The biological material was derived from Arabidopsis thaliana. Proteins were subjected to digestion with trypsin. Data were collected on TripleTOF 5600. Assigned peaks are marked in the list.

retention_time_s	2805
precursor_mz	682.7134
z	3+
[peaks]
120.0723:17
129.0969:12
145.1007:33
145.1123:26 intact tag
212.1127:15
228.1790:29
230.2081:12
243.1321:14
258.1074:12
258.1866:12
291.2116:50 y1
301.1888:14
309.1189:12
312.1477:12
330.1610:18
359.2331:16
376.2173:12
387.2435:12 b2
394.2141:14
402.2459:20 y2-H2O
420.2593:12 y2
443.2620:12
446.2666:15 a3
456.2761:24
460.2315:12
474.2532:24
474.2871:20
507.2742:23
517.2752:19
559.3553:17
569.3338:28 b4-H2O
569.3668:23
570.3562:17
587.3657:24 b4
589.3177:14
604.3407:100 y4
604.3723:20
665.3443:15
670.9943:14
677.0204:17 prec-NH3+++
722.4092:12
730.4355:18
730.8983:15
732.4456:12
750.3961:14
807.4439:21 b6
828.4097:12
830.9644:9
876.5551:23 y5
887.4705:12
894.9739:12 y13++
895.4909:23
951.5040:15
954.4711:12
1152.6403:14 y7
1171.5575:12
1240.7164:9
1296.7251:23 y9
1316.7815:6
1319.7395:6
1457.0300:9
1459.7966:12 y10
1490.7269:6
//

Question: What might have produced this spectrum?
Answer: [iTRAQ4plex]-LESIYGSFEK[iTRAQ4plex]PSEK[iTRAQ4plex] (0.99)

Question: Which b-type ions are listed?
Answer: b2, b4 and b6.

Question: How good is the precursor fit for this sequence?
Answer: Theoretical m/z = 682.7088, thus error = +6.7 ppm.

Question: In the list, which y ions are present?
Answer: y1, y2, y4, y5, y7, y9, y10 and y13.

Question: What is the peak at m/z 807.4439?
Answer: mz=807.4439; ion=b6; description=the first 6 residues (LESIYG), charge 1+